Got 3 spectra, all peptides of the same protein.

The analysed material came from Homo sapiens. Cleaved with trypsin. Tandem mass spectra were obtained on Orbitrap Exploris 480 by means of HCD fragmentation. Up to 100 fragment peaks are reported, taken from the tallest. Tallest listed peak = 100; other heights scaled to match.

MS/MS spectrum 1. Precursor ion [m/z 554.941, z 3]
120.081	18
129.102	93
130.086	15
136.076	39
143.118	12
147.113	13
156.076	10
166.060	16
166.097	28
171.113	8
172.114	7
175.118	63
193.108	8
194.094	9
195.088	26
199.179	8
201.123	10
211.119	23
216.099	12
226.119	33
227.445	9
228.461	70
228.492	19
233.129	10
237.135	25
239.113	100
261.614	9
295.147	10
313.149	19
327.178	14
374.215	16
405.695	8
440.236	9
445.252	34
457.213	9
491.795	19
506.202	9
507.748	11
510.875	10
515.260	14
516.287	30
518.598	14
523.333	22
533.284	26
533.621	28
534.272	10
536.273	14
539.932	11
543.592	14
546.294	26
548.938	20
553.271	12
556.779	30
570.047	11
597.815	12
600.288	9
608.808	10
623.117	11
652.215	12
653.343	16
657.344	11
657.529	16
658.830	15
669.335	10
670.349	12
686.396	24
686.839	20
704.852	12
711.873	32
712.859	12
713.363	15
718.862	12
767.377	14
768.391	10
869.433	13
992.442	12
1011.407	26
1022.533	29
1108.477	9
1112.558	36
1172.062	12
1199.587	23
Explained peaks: 175.118 (y1) | 374.215 (y4) | 445.252 (y5) | 516.287 (y6) | 653.343 (y7) | 327.178 (y7^2) | 767.377 (y8) | 1112.558 (y11) | 556.779 (y11^2) | 1199.587 (y12) | 600.288 (y12^2) | 712.859 (y14^2) | 239.113 (b2) | 992.442 (b9-H2O) | 211.119 (a2) | 548.938 (prec-H2O^3) | 313.149 (PQS internal) | 120.081 (F immonium) | 713.363 (y14^2+i)
Assignment: HTPQSPFTNHAAAAGR [high, 99%]

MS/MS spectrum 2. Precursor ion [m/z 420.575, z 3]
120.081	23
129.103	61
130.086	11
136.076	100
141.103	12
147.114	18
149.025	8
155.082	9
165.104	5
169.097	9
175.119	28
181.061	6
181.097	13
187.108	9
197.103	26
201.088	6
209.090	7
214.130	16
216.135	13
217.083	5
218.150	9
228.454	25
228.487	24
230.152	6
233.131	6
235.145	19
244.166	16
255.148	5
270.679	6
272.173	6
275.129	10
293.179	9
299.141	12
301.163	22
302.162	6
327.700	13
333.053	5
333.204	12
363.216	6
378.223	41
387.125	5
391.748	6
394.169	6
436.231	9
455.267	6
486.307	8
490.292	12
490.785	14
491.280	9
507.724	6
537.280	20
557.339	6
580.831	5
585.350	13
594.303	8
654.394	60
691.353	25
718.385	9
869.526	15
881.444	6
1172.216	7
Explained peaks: 175.119 (y1) | 272.173 (y2) | 486.307 (y4) | 557.339 (y5) | 654.394 (y6) | 327.700 (y6^2) | 391.748 (y7^2) | 869.526 (y8) | 580.831 (y10^2) | 255.148 (y2-NH3) | 490.292 (y9-H2O^2) | 490.785 (y9-NH3^2) | 235.145 (a2) | 136.076 (Y immonium)
Assignment: VYQSKPATLPR [high, 99%]

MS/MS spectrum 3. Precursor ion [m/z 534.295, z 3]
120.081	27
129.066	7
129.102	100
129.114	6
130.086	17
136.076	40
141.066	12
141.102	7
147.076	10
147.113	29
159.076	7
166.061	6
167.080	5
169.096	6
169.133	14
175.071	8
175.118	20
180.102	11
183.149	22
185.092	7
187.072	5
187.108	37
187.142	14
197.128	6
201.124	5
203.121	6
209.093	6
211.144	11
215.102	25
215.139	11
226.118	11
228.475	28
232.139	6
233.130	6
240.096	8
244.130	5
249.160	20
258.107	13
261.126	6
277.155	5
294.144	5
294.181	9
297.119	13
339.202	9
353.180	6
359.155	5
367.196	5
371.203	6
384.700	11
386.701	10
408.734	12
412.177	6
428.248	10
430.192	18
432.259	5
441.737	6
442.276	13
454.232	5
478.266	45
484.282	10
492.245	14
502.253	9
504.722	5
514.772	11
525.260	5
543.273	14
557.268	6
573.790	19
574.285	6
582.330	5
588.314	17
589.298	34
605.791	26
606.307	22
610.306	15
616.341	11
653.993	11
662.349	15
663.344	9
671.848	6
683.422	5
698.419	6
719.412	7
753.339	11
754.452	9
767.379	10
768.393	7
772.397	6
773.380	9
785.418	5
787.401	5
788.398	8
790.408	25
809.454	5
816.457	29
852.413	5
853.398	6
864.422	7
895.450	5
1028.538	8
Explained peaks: 147.113 (y1) | 294.181 (y2) | 478.266 (y4) | 719.412 (y6) | 816.457 (y7) | 408.734 (y7^2) | 187.072 (b2) | 430.192 (b4) | 543.273 (b5) | 785.418 (b7) | 441.737 (b8^2) | 129.102 (y1-H2O) | 130.086 (y1-NH3) | 277.155 (y2-NH3) | 588.314 (y5-H2O) | 589.298 (y5-NH3) | 768.393 (b7-NH3) | 384.700 (b7-NH3^2) | 159.076 (a2) | 339.202 (PIQ internal) | 359.155 (DKD internal) | 120.081 (F immonium)
Assignment: ADKDIKNPIQPSFK [high, 99%]

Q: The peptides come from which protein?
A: Mitochondrial nucleoid-associated protein 1 (MTNAP1, Q9BSJ5).

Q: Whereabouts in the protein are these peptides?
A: VYQSKPATLPR (41-51), ADKDIKNPIQPSFK (108-121), HTPQSPFTNHAAAAGR (438-453).

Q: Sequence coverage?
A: 41 of 609 residues, which is 7%.